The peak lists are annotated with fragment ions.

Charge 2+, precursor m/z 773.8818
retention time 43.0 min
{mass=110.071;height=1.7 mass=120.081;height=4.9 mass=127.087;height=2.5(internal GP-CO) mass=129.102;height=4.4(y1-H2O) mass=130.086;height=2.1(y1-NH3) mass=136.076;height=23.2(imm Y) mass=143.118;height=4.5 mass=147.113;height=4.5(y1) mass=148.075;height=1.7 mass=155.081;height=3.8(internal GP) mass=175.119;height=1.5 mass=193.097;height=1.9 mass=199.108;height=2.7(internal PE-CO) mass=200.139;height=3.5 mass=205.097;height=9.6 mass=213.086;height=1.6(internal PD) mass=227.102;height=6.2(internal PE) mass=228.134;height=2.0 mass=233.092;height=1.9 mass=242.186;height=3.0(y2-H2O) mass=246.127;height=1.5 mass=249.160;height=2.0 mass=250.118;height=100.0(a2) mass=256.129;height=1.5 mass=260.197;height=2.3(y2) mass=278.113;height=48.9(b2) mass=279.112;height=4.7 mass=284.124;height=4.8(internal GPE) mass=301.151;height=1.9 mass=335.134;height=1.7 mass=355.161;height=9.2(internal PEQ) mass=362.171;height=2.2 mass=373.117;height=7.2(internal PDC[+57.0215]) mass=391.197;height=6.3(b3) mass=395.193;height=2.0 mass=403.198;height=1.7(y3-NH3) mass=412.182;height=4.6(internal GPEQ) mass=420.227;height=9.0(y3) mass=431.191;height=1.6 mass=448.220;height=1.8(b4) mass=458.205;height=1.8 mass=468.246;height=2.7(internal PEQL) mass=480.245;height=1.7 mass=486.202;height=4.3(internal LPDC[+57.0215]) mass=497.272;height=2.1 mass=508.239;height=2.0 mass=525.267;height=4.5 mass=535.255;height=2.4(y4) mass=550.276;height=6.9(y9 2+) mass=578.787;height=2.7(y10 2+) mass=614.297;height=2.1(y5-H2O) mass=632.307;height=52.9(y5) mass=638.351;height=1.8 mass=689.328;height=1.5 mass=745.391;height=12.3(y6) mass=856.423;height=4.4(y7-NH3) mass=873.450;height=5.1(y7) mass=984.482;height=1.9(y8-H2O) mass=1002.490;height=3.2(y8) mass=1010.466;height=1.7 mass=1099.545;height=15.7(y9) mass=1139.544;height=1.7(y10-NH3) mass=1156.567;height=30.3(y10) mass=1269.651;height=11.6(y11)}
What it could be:
1. [+57.0215]-GYLGPEQLPDC[+57.0215]LK, 70%

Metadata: The sample was digested using trypsin. Fragmentation | HCD.